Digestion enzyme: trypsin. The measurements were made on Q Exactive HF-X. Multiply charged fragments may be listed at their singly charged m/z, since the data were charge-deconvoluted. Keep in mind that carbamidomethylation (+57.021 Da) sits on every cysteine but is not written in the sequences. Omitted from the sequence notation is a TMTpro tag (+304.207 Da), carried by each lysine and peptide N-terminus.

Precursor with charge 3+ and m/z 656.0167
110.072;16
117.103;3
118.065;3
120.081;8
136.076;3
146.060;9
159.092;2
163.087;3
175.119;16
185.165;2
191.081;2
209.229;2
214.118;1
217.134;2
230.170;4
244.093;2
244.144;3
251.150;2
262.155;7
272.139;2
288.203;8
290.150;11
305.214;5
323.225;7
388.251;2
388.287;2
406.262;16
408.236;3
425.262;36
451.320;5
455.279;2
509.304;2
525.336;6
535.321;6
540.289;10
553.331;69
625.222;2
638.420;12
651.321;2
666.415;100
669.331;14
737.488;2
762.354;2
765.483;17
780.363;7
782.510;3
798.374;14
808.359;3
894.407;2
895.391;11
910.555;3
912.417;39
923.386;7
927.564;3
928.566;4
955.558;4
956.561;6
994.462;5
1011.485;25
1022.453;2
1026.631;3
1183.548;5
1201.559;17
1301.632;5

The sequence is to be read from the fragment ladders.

The precursor at m/z 656.0167 with charge 3+ has a neutral mass of 1965.028 Da.

Take water plus a proton (19.018) as the start and read the y series from the C-terminus:
y1 175.119: +156.101 = R
y2 288.203: +113.084 = L/I
y3 425.262: +137.059 = H
y4 540.289: +115.027 = D
y5 669.331: +129.042 = E
y6 798.374: +129.043 = E
y7 912.417: +114.043 = N
y8 1011.485: +99.068 = V
y9 1201.559: +190.074 = W(+3.99)
From the last y ion up to MH+: 764.48 = unidentified residues

Here is the b series, read from the N-terminus and starting from a proton (1.007):
b1 406.262: +405.255 = T with the terminal +304.21
b2 553.331: +147.069 = F
b3 666.415: +113.084 = L/I
b4 765.483: +99.068 = V
b5 955.558: +190.075 = W(+3.99)

TFLVW(kyn)VNEEDHLR, calculated mass 1965.028 Da, is the peptide that was matched. The steps do not tell L from I, so the letters chosen there are not shown by the ladders.

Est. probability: 0.90
Assigned peaks: 110.072: imm. H | 120.081: imm. F | 159.092: imm. W | 175.119: y1 | 214.118: int(VN) | 244.093: int(NE) | 251.150: int(HL) | 262.155: int(VW(kyn)-CO) | 288.203: y2 | 290.150: int(VW(kyn)) | 305.214: intact tag | 406.262: b1 | 408.236: y3-NH3 | 425.262: y3 | 525.336: a2 | 535.321: b2-H2O | 540.289: y4 | 553.331: b2 | 638.420: a3 | 651.321: y5-H2O | 666.415: b3 | 669.331: y5 | 737.488: a4 | 765.483: b4 | 780.363: y6-H2O | 798.374: y6 | 894.407: y7-H2O | 895.391: y7-NH3 | 912.417: y7 | 927.564: a5 | 955.558: b5 | 994.462: y8-NH3 | 1011.485: y8 | 1183.548: y9-H2O | 1201.559: y9